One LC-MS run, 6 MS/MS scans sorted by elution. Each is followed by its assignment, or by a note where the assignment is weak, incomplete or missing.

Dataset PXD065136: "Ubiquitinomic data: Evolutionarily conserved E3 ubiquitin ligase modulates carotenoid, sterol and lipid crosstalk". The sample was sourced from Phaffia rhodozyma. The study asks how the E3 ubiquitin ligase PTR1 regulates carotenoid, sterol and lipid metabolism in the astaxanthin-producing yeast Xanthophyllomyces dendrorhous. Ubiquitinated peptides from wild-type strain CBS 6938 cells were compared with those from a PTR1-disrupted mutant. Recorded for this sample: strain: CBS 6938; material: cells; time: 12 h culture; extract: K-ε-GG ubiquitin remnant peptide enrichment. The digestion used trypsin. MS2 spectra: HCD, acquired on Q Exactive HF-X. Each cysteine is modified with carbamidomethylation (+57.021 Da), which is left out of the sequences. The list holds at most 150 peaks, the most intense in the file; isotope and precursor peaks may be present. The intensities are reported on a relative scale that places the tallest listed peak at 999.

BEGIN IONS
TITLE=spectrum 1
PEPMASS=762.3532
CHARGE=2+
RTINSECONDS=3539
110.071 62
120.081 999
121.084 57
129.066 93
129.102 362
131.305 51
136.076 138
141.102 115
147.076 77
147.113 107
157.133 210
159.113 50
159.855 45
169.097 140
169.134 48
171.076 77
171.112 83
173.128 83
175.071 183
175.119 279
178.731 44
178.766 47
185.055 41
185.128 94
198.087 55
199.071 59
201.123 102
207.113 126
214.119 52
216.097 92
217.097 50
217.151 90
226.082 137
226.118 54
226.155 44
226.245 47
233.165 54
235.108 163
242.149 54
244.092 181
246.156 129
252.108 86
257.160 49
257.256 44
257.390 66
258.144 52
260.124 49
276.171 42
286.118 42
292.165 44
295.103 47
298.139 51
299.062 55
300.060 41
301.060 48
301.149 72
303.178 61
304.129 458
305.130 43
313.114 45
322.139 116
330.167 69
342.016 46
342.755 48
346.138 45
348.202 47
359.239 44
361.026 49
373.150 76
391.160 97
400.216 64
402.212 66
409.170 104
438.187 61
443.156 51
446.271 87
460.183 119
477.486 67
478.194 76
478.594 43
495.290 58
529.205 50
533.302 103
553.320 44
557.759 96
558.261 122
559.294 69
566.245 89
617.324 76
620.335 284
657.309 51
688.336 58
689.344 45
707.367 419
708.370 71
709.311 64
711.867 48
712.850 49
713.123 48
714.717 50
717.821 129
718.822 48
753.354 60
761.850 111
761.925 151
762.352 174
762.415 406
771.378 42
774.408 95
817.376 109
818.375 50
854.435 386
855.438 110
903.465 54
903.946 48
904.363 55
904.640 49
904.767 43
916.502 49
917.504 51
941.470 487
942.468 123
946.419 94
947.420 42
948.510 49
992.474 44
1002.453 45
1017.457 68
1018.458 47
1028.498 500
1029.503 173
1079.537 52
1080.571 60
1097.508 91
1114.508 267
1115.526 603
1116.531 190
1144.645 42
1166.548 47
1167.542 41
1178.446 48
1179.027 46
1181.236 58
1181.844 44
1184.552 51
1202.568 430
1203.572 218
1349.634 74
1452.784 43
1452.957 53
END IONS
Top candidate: SSFSSSSFSSSSLAR
ID confidence: 99%
Fragment ions: 120.081 is Imm-F | 121.084 is Imm-F M+1 | 147.076 is a(2) | 157.133 is internal LA-CO | 173.128 is internal SL-CO | 175.071 is b(2) | 175.119 is y(1) | 185.128 is internal LA | 201.123 is internal SL | 207.113 is internal SF-CO | 217.097 is internal SF-H2O | 235.108 is internal SF | 246.156 is y(2) | 304.129 is b(3)-H2O | 305.130 is b(3)-H2O M+1 | 322.139 is b(3) | 359.239 is y(3) | 391.160 is b(4)-H2O | 409.170 is b(4) | 446.271 is y(4) | 478.194 is b(5)-H2O | 533.302 is y(5) | 620.335 is y(6) | 707.367 is y(7) | 708.370 is y(7) M+1 | 762.352 is parent++ | 854.435 is y(8) | 855.438 is y(8) M+1 | 904.363 is b(9) | 941.470 is y(9) | 942.468 is y(9) M+1 | 1028.498 is y(10) | 1029.503 is y(10) M+1 | 1115.526 is y(11) | 1116.531 is y(11) M+1 | 1184.552 is y(12)-H2O | 1202.568 is y(12) | 1203.572 is y(12) M+1 | 1349.634 is y(13)

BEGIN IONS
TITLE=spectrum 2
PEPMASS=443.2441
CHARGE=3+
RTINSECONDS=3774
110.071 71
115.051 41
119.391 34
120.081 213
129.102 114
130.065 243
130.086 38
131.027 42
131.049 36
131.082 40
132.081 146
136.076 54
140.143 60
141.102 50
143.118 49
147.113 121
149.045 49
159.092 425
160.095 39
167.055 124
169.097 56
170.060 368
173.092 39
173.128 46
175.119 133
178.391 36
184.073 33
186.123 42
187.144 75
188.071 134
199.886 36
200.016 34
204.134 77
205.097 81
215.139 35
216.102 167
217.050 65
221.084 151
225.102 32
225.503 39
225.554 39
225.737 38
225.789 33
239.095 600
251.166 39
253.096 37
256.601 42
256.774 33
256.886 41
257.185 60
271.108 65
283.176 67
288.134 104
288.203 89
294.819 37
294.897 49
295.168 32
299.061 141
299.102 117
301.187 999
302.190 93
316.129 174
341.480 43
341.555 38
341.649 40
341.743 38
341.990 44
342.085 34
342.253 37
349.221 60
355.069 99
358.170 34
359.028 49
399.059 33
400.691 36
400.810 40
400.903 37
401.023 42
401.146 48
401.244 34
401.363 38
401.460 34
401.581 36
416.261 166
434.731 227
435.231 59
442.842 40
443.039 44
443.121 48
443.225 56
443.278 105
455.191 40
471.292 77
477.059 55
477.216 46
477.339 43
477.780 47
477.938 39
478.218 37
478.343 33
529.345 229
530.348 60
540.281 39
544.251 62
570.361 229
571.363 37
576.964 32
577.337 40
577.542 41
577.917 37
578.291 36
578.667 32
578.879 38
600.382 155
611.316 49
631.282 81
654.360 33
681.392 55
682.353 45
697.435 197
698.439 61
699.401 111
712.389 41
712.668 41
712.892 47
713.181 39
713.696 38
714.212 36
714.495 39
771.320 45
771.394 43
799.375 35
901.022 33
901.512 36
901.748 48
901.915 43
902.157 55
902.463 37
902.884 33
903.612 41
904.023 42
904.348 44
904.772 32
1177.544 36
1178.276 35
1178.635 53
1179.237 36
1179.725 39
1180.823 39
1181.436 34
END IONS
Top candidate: DK(+114.04)WSPALQIR
ID confidence: 99%
Fragment ions: 159.092 is Imm-W | 160.095 is Imm-W M+1 | 175.119 is y(1) | 288.203 is y(2) | 349.221 is y(6)++ | 358.170 is b(2) | 416.261 is y(3) | 529.345 is y(4) | 530.348 is y(4) M+1 | 544.251 is b(3) | 600.382 is y(5) | 631.282 is b(4) | 697.435 is y(6) | 698.439 is y(6) M+1 | 799.375 is b(6)

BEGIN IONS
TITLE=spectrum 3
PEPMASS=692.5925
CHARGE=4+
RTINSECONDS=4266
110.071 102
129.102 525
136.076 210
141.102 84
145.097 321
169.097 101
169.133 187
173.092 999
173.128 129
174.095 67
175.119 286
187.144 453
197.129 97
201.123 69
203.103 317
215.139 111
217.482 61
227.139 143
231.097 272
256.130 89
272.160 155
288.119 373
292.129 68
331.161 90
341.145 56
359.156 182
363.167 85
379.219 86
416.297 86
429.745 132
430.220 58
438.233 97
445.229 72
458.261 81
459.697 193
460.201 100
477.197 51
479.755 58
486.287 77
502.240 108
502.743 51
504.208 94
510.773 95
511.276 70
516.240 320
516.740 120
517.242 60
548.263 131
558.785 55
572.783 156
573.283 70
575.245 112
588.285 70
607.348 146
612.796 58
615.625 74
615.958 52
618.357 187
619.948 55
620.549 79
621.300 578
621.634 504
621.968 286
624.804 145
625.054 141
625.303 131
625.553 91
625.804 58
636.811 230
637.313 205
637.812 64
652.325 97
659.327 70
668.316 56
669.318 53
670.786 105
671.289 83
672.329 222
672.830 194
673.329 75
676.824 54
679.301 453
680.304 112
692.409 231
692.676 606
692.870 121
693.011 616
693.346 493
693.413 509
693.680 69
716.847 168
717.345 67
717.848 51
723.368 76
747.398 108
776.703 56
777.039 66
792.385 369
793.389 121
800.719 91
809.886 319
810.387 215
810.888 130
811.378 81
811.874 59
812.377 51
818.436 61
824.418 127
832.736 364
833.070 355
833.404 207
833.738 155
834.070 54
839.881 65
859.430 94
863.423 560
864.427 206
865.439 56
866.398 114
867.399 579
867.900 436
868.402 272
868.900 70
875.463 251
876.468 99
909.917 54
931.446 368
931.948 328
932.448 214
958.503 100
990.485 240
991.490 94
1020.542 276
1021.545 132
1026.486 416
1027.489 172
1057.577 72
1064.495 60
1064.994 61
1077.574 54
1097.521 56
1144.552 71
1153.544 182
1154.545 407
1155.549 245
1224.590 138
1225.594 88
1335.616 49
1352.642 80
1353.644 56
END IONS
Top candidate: TAVPASIHCDHLIQAYDGAESDLKR
ID confidence: 99%
Fragment ions: 110.071 is Imm-H | 136.076 is Imm-Y | 145.097 is a(2) | 173.092 is b(2) | 174.095 is b(2) M+1 | 175.119 is y(1) | 256.130 is internal PAS | 272.160 is b(3) | 363.167 is internal QAY | 416.297 is y(3) | 438.233 is y(8)++ | 612.796 is y(11)++ | 618.357 is y(5) | 624.804 is y(22)++++ | 625.054 is y(22)++++ M+1 | 625.303 is y(22)++++ M+2 | 625.553 is y(22)++++ M+3 | 668.316 is y(12)-NH3++ | 676.824 is y(12)++ | 747.398 is y(6) | 776.703 is y(20)+++ | 777.039 is y(20)+++ M+1 | 818.436 is y(7) | 832.736 is y(22)+++ | 833.070 is y(22)+++ M+1 | 833.404 is y(22)+++ M+2 | 833.738 is y(22)+++ M+3 | 875.463 is y(8) | 876.468 is y(8) M+1 | 990.485 is y(9) | 991.490 is y(9) M+1 | 1064.495 is y(18)++ | 1064.994 is y(18)++ M+1 | 1153.544 is y(10) | 1224.590 is y(11) | 1225.594 is y(11) M+1 | 1335.616 is y(12)-NH3 | 1352.642 is y(12) | 1353.644 is y(12) M+1
Likely also present: TEGAYAIMNQMR, 2+, precursor 692.82. Ions: 231.097 is b(2) | 288.119 is b(3) | 359.156 is b(4) | 548.263 is y(4) | 679.301 is y(5) | 792.385 is y(6) | 863.423 is y(7) | 1026.486 is y(8) | 1097.521 is y(9) | 1154.545 is y(10)

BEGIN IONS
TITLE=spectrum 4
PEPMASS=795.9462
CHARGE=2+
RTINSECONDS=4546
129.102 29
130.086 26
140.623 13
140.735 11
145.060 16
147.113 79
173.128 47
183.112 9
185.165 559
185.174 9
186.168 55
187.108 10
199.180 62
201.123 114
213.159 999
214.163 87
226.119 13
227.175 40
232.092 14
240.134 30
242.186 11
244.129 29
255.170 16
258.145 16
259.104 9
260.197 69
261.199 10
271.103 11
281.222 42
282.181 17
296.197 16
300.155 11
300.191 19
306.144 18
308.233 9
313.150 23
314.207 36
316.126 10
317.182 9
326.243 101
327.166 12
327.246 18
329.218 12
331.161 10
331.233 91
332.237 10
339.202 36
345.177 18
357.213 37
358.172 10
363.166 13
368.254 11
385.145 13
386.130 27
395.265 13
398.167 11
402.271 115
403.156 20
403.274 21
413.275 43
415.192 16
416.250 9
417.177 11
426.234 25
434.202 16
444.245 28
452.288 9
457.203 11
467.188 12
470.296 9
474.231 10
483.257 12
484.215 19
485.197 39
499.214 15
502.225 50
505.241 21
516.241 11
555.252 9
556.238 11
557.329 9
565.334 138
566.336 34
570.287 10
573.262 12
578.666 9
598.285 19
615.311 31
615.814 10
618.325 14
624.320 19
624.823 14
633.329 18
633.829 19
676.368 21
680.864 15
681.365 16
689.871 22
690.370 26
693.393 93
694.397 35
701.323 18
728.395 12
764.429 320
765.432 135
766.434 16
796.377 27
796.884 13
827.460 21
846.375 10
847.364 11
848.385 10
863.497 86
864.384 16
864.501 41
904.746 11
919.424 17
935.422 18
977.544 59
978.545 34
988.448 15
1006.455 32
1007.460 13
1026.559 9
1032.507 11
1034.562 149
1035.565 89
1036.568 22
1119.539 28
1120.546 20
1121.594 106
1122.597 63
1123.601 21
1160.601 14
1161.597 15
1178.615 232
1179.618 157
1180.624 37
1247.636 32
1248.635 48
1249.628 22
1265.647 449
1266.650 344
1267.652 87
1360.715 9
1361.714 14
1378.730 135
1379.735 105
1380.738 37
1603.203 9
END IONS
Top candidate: VLISGSGNVAQYAALK
ID confidence: 99%
Fragment ions: 129.102 is y(1)-H2O | 130.086 is y(1)-NH3 | 145.060 is internal SG | 147.113 is y(1) | 173.128 is internal IS-CO | 183.112 is internal IS-H2O | 185.165 is a(2) | 186.168 is a(2) M+1 | 199.180 is internal LI-CO | 201.123 is internal IS | 213.159 is b(2) | 214.163 is b(2) M+1 | 227.175 is internal LI | 232.092 is internal SGS | 240.134 is internal ISG-H2O | 242.186 is y(2)-H2O | 258.145 is internal ISG | 259.104 is internal SGN | 260.197 is y(2) | 261.199 is y(2) M+1 | 306.144 is internal YAA | 308.233 is b(3)-H2O | 314.207 is y(3)-NH3 | 316.126 is internal GSGN | 326.243 is b(3) | 327.246 is b(3) M+1 | 331.233 is y(3) | 332.237 is y(3) M+1 | 345.177 is internal ISGS | 358.172 is internal SGNV | 363.166 is internal AQY | 395.265 is b(4)-H2O | 402.271 is y(4) | 403.274 is y(4) M+1 | 413.275 is b(4) | 434.202 is internal AQYA | 452.288 is b(5)-H2O | 470.296 is b(5) | 557.329 is b(6) | 565.334 is y(5) | 566.336 is y(5) M+1 | 624.320 is y(13)-H2O++ | 624.823 is y(13)-H2O++ M+1 | 633.329 is y(13)++ | 633.829 is y(13)++ M+1 | 676.368 is y(6)-NH3 | 680.864 is y(14)-H2O++ | 681.365 is y(14)-H2O++ M+1 | 689.871 is y(14)++ | 690.370 is y(14)++ M+1 | 693.393 is y(6) | 694.397 is y(6) M+1 | 728.395 is b(8) | 764.429 is y(7) | 765.432 is y(7) M+1 | 766.434 is y(7) M+2 | 827.460 is b(9) | 863.497 is y(8) | 864.501 is y(8) M+1 | 977.544 is y(9) | 978.545 is y(9) M+1 | 1026.559 is b(11) | 1034.562 is y(10) | 1035.565 is y(10) M+1 | 1036.568 is y(10) M+2 | 1121.594 is y(11) | 1122.597 is y(11) M+1 | 1123.601 is y(11) M+2 | 1160.601 is y(12)-H2O | 1161.597 is y(12)-NH3 | 1178.615 is y(12) | 1179.618 is y(12) M+1 | 1180.624 is y(12) M+2 | 1247.636 is y(13)-H2O | 1248.635 is y(13)-H2O M+1 | 1249.628 is y(13)-H2O M+2 | 1265.647 is y(13) | 1266.650 is y(13) M+1 | 1267.652 is y(13) M+2 | 1360.715 is y(14)-H2O | 1361.714 is y(14)-NH3 | 1378.730 is y(14) | 1379.735 is y(14) M+1 | 1380.738 is y(14) M+2

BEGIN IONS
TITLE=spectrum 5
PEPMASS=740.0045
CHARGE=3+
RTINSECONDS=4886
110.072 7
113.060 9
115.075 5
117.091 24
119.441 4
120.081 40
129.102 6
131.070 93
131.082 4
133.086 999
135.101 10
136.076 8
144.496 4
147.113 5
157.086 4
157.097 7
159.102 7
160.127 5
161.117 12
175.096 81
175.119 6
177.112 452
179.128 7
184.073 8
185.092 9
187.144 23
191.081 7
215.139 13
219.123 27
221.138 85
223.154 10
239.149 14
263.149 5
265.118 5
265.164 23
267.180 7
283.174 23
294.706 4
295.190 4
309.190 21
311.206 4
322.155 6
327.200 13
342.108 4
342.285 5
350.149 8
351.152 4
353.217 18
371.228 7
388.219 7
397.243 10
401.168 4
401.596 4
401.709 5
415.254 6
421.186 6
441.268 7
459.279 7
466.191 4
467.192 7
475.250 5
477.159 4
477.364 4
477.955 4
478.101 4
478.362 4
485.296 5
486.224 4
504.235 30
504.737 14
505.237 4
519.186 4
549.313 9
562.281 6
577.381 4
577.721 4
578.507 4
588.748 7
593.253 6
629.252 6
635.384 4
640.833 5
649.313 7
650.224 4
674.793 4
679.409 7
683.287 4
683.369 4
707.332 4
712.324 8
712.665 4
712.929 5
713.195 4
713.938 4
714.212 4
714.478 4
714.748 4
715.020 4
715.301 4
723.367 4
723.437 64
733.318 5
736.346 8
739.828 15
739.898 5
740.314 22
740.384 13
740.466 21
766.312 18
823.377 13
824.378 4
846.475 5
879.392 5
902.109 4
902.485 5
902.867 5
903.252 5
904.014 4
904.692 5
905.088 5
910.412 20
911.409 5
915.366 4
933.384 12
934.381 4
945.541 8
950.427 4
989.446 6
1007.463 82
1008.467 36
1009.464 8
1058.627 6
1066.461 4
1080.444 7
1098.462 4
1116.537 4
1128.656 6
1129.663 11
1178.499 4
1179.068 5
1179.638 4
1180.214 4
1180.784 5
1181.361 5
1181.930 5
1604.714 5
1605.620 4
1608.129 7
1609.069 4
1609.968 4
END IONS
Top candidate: TLSGGGMEMSFIPSSSSSSGPSK
ID confidence: 60%
Fragment ions: 120.081 is Imm-F | 129.102 is y(1)-H2O | 147.113 is y(1) | 157.097 is y(3)-H2O++ | 187.144 is a(2) | 215.139 is b(2) | 388.219 is y(4) | 475.250 is y(5) | 504.235 is y(11)++ | 504.737 is y(11)++ M+1 | 505.237 is y(11)++ M+2 | 562.281 is y(6) | 649.313 is y(7) | 715.301 is b(8)-H2O | 733.318 is b(8) | 736.346 is y(8) | 823.377 is y(9) | 824.378 is y(9) M+1 | 910.412 is y(10) | 911.409 is y(10) M+1 | 933.384 is b(10)-H2O | 934.381 is b(10)-H2O M+1 | 989.446 is y(11)-H2O | 1007.463 is y(11) | 1008.467 is y(11) M+1 | 1009.464 is y(11) M+2 | 1080.444 is b(11)-H2O | 1098.462 is b(11)

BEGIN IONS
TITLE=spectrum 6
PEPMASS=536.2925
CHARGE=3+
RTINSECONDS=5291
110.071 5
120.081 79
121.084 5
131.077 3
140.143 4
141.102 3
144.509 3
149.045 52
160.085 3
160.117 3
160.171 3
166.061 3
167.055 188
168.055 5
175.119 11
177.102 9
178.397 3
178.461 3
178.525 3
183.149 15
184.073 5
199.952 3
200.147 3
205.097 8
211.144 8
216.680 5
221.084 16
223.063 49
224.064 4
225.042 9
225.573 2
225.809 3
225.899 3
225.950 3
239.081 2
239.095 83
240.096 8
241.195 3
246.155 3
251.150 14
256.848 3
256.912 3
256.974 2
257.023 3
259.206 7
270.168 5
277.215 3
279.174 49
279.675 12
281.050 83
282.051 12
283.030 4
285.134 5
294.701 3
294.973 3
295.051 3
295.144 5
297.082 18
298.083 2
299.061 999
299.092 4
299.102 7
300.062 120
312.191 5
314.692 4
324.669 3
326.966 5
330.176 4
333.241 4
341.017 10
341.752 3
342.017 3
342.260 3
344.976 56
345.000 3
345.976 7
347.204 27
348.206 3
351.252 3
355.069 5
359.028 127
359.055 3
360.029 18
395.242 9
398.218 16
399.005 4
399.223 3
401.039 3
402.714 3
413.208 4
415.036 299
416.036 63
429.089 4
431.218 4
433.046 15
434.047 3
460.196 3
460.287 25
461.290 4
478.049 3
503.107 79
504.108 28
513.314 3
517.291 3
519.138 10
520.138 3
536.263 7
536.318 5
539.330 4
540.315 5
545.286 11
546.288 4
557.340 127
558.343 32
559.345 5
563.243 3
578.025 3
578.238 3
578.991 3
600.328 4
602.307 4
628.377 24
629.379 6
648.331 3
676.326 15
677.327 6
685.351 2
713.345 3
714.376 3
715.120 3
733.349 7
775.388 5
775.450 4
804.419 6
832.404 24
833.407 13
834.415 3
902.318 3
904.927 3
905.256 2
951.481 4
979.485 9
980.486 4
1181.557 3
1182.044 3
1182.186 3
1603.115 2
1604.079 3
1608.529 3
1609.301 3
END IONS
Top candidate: LHFFMVGFAPLTAR
ID confidence: 99%
Fragment ions: 110.071 is Imm-H | 120.081 is Imm-F | 121.084 is Imm-F M+1 | 175.119 is y(1) | 246.155 is y(2) | 251.150 is b(2) | 270.168 is y(5)-H2O++ | 279.174 is y(5)++ | 279.675 is y(5)++ M+1 | 314.692 is y(6)++ | 330.176 is y(3)-NH3 | 347.204 is y(3) | 348.206 is y(3) M+1 | 398.218 is b(3) | 399.223 is b(3) M+1 | 460.287 is y(4) | 461.290 is y(4) M+1 | 517.291 is a(4) | 539.330 is y(5)-H2O | 540.315 is y(5)-NH3 | 545.286 is b(4) | 546.288 is b(4) M+1 | 557.340 is y(5) | 558.343 is y(5) M+1 | 559.345 is y(5) M+2 | 628.377 is y(6) | 629.379 is y(6) M+1 | 648.331 is a(5) | 676.326 is b(5) | 677.327 is b(5) M+1 | 775.388 is b(6) | 775.450 is y(7) | 979.485 is b(8) | 980.486 is b(8) M+1